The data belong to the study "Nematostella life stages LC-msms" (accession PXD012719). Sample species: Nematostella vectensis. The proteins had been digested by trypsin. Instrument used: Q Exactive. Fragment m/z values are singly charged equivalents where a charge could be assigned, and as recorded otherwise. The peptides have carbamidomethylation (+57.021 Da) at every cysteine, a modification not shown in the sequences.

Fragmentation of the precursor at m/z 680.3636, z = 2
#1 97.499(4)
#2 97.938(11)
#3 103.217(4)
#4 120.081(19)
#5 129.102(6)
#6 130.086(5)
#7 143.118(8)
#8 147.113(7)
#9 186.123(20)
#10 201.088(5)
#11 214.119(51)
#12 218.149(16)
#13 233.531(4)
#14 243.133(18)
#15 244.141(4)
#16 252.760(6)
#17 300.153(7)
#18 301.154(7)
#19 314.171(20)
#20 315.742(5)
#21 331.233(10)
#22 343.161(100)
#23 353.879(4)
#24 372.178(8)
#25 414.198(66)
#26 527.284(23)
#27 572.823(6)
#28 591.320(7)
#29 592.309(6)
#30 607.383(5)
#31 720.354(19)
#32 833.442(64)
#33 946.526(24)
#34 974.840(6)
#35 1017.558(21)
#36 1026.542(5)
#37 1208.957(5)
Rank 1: [+43.0058]-GIEAIIEEMLAK (confidence 0.90)
Modifications: carbamylation on the N-terminus; Monoisotopic mass: 1358.7116 Da; Intensity explained: 81%; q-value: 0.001; Taxon: Nematostella vectensis; Observed mass: 1358.713 Da; Residues the ladder does not order: G1-I2, E8-M9
Peak identities:
147.113  y1
218.149  y2
331.233  y3
591.320  y5
720.354  y6
833.442  y7
946.526  y8
1017.558  y9
214.119  b2
343.161  b3
414.198  b4
527.284  b5
129.102  y1-H2O
130.086  y1-NH3
186.123  a2
201.088  internal EA
243.133  internal IE
314.171  internal IEA
372.178  internal IEE